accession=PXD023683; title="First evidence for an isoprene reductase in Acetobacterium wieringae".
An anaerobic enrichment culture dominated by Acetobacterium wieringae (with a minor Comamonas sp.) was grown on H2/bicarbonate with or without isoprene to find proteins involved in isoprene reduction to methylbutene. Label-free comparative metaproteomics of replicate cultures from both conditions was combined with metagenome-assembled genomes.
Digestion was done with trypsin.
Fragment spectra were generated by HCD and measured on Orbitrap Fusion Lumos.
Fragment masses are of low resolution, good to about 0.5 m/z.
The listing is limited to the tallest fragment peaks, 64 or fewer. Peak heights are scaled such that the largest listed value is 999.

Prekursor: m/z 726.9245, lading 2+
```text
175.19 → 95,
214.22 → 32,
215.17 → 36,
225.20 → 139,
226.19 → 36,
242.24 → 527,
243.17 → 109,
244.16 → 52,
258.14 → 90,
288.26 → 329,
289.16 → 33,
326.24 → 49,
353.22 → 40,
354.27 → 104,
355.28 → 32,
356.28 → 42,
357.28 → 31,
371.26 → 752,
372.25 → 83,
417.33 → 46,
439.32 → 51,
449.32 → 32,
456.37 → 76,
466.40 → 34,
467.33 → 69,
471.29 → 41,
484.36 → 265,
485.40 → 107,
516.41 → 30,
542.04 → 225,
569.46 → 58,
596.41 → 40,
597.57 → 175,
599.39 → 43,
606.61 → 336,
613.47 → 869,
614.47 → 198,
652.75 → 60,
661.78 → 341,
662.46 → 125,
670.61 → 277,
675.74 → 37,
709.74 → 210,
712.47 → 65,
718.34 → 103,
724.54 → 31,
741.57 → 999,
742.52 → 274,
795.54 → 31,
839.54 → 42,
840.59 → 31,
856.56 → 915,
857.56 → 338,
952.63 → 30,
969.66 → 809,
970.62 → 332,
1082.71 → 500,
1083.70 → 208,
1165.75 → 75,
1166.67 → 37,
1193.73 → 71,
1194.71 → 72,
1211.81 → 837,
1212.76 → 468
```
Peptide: LQELLDKPVELR - high, 99%
Modified residues: none; Elemental formula: C65H113N17O20; Theoretical neutral mass: 1451.8348 Da; Intensity explained: 88%; Backbone bonds with an ion: 11 of 11; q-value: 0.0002; Neutral mass: 1451.834 Da; Residues the ladder does not order: none
Assigned peaks: 175.19 (y1); 214.22 (a2); 225.20 (b2-NH3); 242.24 (b2); 288.26 (y2); 353.22 (b3-H2O); 354.27 (b3-NH3); 355.28 (b3-NH3 isotope); 371.26 (b3); 372.25 (b3 isotope); 417.33 (y3); 456.37 (a4); 466.40 (b4-H2O); 467.33 (b4-NH3); 484.36 (b4); 516.41 (y4); 542.04 (y9++); 569.46 (a5); 596.41 (y5-NH3); 597.57 (b5 or y10-H2O++); 606.61 (y10++); 613.47 (y5); 614.47 (y5 isotope); 670.61 (y11++); 712.47 (b6); 718.34 (precursor-H2O++); 724.54 (y6-NH3); 741.57 (y6); 742.52 (y6 isotope); 839.54 (y7-NH3); 840.59 (b7); 856.56 (y7); 857.56 (y7 isotope); 952.63 (y8-NH3); 969.66 (y8); 970.62 (y8 isotope); 1082.71 (y9); 1083.70 (y9 isotope); 1165.75 (b10); 1166.67 (b10 isotope); 1193.73 (y10-H2O); 1194.71 (y10-NH3); 1211.81 (y10); 1212.76 (y10 isotope)